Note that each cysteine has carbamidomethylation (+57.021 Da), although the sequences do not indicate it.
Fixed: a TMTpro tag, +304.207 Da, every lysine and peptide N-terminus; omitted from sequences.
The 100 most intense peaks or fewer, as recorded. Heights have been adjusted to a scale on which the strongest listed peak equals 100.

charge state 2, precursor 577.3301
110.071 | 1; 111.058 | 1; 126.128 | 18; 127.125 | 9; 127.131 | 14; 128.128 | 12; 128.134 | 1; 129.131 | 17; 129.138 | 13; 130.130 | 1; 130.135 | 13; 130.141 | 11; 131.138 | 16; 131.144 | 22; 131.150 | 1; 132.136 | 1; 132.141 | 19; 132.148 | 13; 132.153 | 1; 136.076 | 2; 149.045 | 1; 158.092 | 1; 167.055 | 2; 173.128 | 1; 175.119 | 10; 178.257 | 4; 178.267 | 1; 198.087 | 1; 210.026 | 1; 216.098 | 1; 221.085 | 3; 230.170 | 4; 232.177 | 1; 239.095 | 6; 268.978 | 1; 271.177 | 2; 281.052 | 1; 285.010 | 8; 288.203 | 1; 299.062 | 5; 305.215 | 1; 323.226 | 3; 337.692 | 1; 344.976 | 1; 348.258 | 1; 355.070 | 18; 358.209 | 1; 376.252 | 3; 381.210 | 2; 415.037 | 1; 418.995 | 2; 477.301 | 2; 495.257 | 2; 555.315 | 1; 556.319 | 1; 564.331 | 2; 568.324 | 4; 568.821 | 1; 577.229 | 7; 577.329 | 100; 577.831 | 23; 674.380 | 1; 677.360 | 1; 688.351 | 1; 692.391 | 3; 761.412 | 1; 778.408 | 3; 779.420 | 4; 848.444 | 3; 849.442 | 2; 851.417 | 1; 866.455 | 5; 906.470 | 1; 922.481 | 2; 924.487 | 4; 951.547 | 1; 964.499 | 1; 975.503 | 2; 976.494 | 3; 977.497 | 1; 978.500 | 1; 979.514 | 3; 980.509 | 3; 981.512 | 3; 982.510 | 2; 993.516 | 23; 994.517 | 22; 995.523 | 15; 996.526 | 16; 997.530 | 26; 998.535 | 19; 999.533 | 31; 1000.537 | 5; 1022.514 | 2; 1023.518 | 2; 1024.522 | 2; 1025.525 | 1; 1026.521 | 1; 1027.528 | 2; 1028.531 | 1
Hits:
1. ATSQSSIR: firm
Mods: only the fixed ones; Molecular formula: C41[13C]7H85N13[15N]2O17; Mass error: +2.9 ppm; From protein: Thioredoxin-related transmembrane protein 1 (Tmx1, Q8VBT0); Neutral mass: 1152.646 Da; Order not shown by the fragments: none
Marked peaks: 126.128: tag reporter | 127.125: tag reporter | 127.131: tag reporter | 128.128: tag reporter | 128.134: tag reporter | 129.131: tag reporter | 129.138: tag reporter | 130.130: tag reporter | 130.135: tag reporter | 130.141: tag reporter | 131.138: tag reporter | 131.144: tag reporter | 131.150: tag reporter | 132.136: tag reporter | 132.141: tag reporter | 132.148: tag reporter | 132.153: tag reporter | 158.092: y1-NH3 | 175.119: y1 | 271.177: y2-NH3 | 288.203: y2 | 305.215: cleaved tag | 348.258: a1 | 358.209: y3-NH3 | 376.252: b1 | 477.301: b2 | 564.331: b3 | 568.324: precursor-H2O(2+) | 568.821: precursor-H2O(2+) M+1 | 577.329: precursor(2+) | 577.831: precursor(2+) M+1 | 674.380: b4-H2O | 677.360: y6 | 692.391: b4 | 761.412: b5-H2O | 778.408: y7 | 779.420: b5 | 848.444: b6-H2O | 849.442: b6-H2O M+1 | 866.455: b6

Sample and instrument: Species: Mus musculus. Sample details: material: heart. Enzyme: trypsin. The fragmentation method was HCD, and the measurements were made on Orbitrap Fusion Lumos.